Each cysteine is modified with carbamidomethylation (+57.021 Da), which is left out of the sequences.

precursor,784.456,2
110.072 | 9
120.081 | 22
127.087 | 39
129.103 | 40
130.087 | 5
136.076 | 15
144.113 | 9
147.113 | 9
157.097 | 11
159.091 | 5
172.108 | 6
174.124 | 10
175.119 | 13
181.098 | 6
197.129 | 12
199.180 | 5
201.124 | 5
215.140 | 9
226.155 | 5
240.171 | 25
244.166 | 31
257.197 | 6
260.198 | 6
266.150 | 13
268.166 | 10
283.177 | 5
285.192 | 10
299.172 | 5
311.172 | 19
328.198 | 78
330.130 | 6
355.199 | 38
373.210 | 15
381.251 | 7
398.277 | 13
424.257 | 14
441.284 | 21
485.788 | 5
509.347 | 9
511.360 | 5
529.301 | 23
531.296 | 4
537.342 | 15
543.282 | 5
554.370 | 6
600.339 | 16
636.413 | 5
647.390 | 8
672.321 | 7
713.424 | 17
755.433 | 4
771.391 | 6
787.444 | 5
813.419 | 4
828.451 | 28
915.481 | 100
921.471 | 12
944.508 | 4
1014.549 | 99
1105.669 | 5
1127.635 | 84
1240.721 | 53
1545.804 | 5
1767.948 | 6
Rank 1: GVK(carb)LLVSDLAGVEPK
ID confidence: 90%
Monoisotopic mass: 1566.8981 Da; Explained intensity: 69%; Cleavages seen: 12 of 14; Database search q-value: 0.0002; Observed mass: 1566.897 Da; Order not shown by the fragments: G1-V2, G11-V12
Matched peaks:
110.072 | 9 "unassigned"
120.081 | 22 "unassigned"
127.087 | 39 "unassigned"
129.103 | 40 "a2"
130.087 | 5 "y1-NH3"
136.076 | 15 "unassigned"
144.113 | 9 "unassigned"
147.113 | 9 "y1"
157.097 | 11 "b2"
159.091 | 5 "unassigned"
172.108 | 6 "unassigned"
174.124 | 10 "unassigned"
175.119 | 13 "unassigned"
181.098 | 6 "unassigned"
197.129 | 12 "unassigned"
199.180 | 5 "unassigned"
201.124 | 5 "unassigned"
215.140 | 9 "unassigned"
226.155 | 5 "y2-H2O"
240.171 | 25 "unassigned"
244.166 | 31 "y2"
257.197 | 6 "int K(carb)L-CO"
260.198 | 6 "unassigned"
266.150 | 13 "unassigned"
268.166 | 10 "unassigned"
283.177 | 5 "unassigned"
285.192 | 10 "int K(carb)L"
299.172 | 5 "unassigned"
311.172 | 19 "b3-NH3"
328.198 | 78 "b3"
330.130 | 6 "unassigned"
355.199 | 38 "y3-H2O"
373.210 | 15 "y3"
381.251 | 7 "unassigned"
398.277 | 13 "int K(carb)LL"
424.257 | 14 "b4-NH3"
441.284 | 21 "b4"
485.788 | 5 "unassigned"
509.347 | 9 "unassigned"
511.360 | 5 "unassigned"
529.301 | 23 "y5"
531.296 | 4 "unassigned"
537.342 | 15 "b5-NH3"
543.282 | 5 "unassigned"
554.370 | 6 "b5"
600.339 | 16 "y6"
636.413 | 5 "b6-NH3"
647.390 | 8 "unassigned"
672.321 | 7 "unassigned"
713.424 | 17 "y7"
755.433 | 4 "unassigned"
771.391 | 6 "unassigned"
787.444 | 5 "unassigned"
813.419 | 4 "unassigned"
828.451 | 28 "y8"
915.481 | 100 "y9"
921.471 | 12 "unassigned"
944.508 | 4 "unassigned"
1014.549 | 99 "y10"
1105.669 | 5 "unassigned"
1127.635 | 84 "y11"
1240.721 | 53 "y12"
1545.804 | 5 "unassigned"
1767.948 | 6 "unassigned"

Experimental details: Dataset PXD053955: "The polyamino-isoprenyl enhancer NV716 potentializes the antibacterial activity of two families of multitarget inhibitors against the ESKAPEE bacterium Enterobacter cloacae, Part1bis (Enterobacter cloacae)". Source species: Enterobacter cloacae. Conditions of this sample: strain: ATCC 23355; material: cell lysate; extract: streptavidin enrichment of click-labelled proteins. Enzyme used for proteolysis: trypsin. These spectra were measured on Q Exactive Plus. Processing: isotope clusters collapsed and converted to charge 1; other peaks left as measured.